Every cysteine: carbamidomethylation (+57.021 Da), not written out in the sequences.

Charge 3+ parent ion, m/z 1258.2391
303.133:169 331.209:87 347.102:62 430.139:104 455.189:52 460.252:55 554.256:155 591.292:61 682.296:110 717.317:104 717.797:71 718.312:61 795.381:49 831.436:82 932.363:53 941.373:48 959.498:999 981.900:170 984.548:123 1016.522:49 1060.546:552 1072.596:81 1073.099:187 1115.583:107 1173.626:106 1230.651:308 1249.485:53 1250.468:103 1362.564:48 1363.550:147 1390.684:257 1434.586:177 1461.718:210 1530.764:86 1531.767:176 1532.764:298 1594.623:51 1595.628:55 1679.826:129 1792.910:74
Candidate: NPDQVYN(+0.98)CEELACGETVLFAACGITPGTLMEGVR
Posterior probability: 90%
Formula: C159H250N42O56S4
Calculated mass: 3771.6889 Da
Precursor mass error: +1.7 ppm
Backbone bonds with an ion: 19 of 33
Protein match: D-fructose 1,6-bisphosphatase class 2/sedoheptulose 1,7-bisphosphatase (slr2094, P73922)
Taxon: Synechocystis sp.
Stretches of unproven order: N1-Q4, N7-E10, G14-V17, P26-L29, G32-R34
Identified fragments:
ion	m/z
y9	959.498
y10	1060.546
y12	1230.651
y15	1532.764
y13	1390.684
y14	1461.718
b12	1434.586
b5	554.256
b11	1363.550
y16	1679.826
y11	1173.626
b6	717.317
b10	1250.468
y3	331.209
y17	1792.910
internal CGE	347.102
y5	591.292
b13 M+1	1595.628
y4	460.252
b4	455.189
b13	1594.623

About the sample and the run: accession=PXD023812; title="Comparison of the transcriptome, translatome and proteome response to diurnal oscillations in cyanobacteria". Organism(s): Synechocystis sp. PCC 6803 substr. GT-I. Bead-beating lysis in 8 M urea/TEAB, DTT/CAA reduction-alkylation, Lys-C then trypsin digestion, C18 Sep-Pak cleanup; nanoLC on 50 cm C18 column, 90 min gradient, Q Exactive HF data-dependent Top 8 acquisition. Conditions of this sample: strain: PCC 6803 substrain GT-I; material: cells; medium: BG-11; setting: turbidostat photobioreactor, artificial day-night light regime, 7% CO2. The digest was prepared with trypsin. Acquired on Q Exactive HF with HCD.